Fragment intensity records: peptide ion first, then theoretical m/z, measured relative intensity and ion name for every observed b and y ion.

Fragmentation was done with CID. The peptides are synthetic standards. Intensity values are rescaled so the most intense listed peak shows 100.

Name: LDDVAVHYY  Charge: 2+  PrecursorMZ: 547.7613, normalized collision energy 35
182.081 21 y(1)
229.118 23 b(2)
326.658 1 y(5)^2
344.145 32 b(3)
345.145 22 y(2)
375.693 1 b(7)^2
376.192 2 y(6)^2
433.706 8 y(7)^2
443.214 52 b(4)
457.224 65 b(8)^2
482.203 77 y(3)
491.219 5 y(8)^2
514.251 21 b(5)
581.272 39 y(4)
613.319 32 b(6)
652.309 100 y(5)
750.378 21 b(7)
751.377 27 y(6)
866.404 62 y(7)
913.441 27 b(8)
981.431 10 y(8)

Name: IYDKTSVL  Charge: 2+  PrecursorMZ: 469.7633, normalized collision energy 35
231.170 2 y(2)
260.642 5 b(4)^2
277.155 31 b(2)
392.182 7 b(3)
404.216 9 b(7)^2
413.221 2 y(7)^2
419.250 1 y(4)
520.277 1 b(4)
547.345 5 y(5)
621.324 2 b(5)
662.372 100 y(6)
708.356 4 b(6)
807.425 27 b(7)
825.435 21 y(7)

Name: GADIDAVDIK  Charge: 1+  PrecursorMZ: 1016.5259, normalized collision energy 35
357.177 8 b(4)
375.224 19 y(3)
472.204 20 b(5)
474.292 14 y(4)
543.241 30 b(6)
545.329 58 y(5)
642.309 65 b(7)
660.356 21 y(6)
757.336 100 b(8)
773.440 78 y(7)
870.420 73 b(9)
888.467 20 y(8)
959.504 1 y(9)

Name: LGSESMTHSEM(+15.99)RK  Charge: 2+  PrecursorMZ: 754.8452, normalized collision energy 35
450.249 33 y(3)
530.224 22 b(10)^2
561.755 44 y(9)^2
579.292 22 y(4)
626.276 44 y(10)^2
666.324 89 y(5)
669.792 78 y(11)^2
681.792 100 b(12)^2
698.303 89 y(12)^2
706.308 67 b(7)
803.383 56 y(6)
843.367 56 b(8)
904.431 44 y(7)
930.399 33 b(9)
1035.471 22 y(8)
1059.441 67 b(10)
1122.503 22 y(9)

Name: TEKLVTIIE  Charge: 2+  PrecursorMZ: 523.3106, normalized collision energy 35
148.060 2 y(1)
231.098 5 b(2)
261.145 41 y(2)
359.193 5 b(3)
374.229 6 y(3)
393.242 16 b(7)^2
449.784 55 b(8)^2
472.277 6 b(4)
475.276 42 y(4)
571.345 56 b(5)
574.345 5 y(5)
672.393 13 b(6)
687.429 5 y(6)
785.477 100 b(7)
815.524 15 y(7)
898.561 70 b(8)